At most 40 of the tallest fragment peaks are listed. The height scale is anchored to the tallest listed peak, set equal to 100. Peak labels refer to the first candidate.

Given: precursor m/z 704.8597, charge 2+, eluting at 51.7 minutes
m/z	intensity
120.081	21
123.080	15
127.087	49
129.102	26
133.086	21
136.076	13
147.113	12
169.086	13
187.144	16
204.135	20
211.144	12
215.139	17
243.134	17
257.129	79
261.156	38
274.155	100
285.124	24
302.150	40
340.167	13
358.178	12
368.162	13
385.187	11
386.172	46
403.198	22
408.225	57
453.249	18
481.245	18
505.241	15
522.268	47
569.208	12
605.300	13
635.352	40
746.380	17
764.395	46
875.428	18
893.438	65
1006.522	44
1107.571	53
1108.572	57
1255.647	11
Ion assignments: imm(F) at 120.081, a1 at 127.087, y1-H2O at 129.102, y1 at 147.113, int. TL-CO at 187.144, y2 at 204.135, int. TL at 215.139, int. LE at 243.134, y3 at 261.156, a2 at 274.155, b2-NH3 at 285.124, b2 at 302.150, b3-H2O at 385.187, b3-NH3 at 386.172, b3 at 403.198, y4 at 408.225, y5-NH3 at 505.241, y5 at 522.268, y6 at 635.352, y7-H2O at 746.380, y7 at 764.395, y8-H2O at 875.428, y8 at 893.438, y9 at 1006.522, y10 at 1107.571, y10 M+1 at 1108.572
First choice: (+26)-QFTLEELNFGGK (0.80)

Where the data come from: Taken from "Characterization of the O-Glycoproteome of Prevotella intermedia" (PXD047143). The biological source of the sample is Prevotella intermedia ATCC 25611 = DSM 20706. Sample details: strain: ATCC 25611. Protease: trypsin. The mass spectrometer used for acquisition was Orbitrap Fusion Lumos.